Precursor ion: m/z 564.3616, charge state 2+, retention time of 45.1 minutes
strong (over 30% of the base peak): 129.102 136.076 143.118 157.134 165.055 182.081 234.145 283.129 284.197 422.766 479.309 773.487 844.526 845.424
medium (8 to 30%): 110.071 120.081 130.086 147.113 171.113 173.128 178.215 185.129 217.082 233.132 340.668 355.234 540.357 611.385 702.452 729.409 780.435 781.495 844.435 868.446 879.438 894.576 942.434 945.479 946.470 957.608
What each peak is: 147.113 y1+ +K; 234.145 y2+ +S; 702.452 y6+; 773.487 y7+ +A; 844.526 y8+ +A; 422.766 y8++; 957.608 y9+ +L; 479.309 y9++; 171.113 b2+ +GL; 284.197 b3+ +L; 355.234 b4+ +A; 781.495 b8+; 894.576 b9+ +I; 129.102 y1-H2O+; 130.086 y1-NH3+; 143.118 a2+
Match: GLLAAQKVISK
Probability: 0.99
PTMs: none | Precursor mass error: +1.1 ppm | Matched intensity: 49% | Cleavages seen: 7 of 10 | Protein match: NAD-dependent malic enzyme, mitochondrial (ME2, P23368) | Location: 290-300 | Protein's organism: Homo sapiens
Likely also present: ALM(+15.99)RLQDTY, charge 2, m/z 563.78; its peaks: 182.081 y1+; 185.129 b2+; 283.129 y2+; 729.409 b6+; 844.435 b7+; 942.434 y7+; 945.479 b8+

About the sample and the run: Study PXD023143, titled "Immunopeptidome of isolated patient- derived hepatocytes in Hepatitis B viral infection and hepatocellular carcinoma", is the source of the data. Derived from Homo sapiens. Recorded for this sample: extract: HLA-I bound peptides (immunoprecipitation). No digest: the peptides were measured without adding a protease. Acquisition details: instrument Orbitrap Fusion Lumos, fragmentation HCD.